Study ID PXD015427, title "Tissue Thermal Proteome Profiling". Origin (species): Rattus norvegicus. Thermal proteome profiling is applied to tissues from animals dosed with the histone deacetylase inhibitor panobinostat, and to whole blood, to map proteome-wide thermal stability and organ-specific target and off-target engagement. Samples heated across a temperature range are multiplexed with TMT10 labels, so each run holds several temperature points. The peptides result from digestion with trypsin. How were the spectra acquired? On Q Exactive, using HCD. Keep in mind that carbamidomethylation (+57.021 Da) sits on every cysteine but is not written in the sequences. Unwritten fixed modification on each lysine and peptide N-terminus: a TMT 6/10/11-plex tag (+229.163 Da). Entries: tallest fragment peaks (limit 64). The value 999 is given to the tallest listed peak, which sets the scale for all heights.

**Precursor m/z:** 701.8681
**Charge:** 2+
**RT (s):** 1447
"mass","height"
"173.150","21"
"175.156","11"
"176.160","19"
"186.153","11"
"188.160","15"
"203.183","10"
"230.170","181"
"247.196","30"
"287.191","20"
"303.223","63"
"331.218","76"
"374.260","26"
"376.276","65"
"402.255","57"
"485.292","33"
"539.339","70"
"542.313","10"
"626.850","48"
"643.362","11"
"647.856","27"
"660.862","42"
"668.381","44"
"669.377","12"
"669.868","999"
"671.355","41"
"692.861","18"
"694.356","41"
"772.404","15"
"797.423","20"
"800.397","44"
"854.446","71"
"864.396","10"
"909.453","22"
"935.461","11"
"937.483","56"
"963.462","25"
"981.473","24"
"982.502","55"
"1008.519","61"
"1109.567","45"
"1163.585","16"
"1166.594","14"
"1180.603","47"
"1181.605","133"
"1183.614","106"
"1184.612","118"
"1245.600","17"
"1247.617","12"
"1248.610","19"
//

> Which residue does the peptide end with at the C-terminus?
K (lysine).

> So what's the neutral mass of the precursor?
1401.722 Da [(m/z − 1.00728) × 2].

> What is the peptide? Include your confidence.
TAM(+15.99)GEEYK
ID confidence: 99%

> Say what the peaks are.
376.276 -> y(1) +K; 539.339 -> y(2) +Y; 668.381 -> y(3) +E; 797.423 -> y(4) +E; 854.446 -> y(5) +G; 331.218 -> b(1) +T; 402.255 -> b(2) +A; 864.396 -> b(6); 937.483 -> y(6)-CH4SO; 1008.519 -> y(7)-CH4SO; 485.292 -> b(3)-CH4SO; 542.313 -> b(4)-CH4SO; 671.355 -> b(5)-CH4SO; 800.397 -> b(6)-CH4SO; 963.462 -> b(7)-CH4SO; 303.223 -> a(1); 374.260 -> a(2); 669.868 -> precursor-CH4SO^2; 692.861 -> precursor-H2O^2; 230.170 -> cleaved tag

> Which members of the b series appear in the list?
b1, b2 and b6.

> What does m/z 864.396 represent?
The signal at m/z 864.396 is annotated b(6): the first 6 residues (TAMGEE), charge 1+.

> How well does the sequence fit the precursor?
Using the theoretical m/z of 701.8681, one obtains an error of +0.1 ppm.

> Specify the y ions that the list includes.
y1, y2, y3, y4 and y5.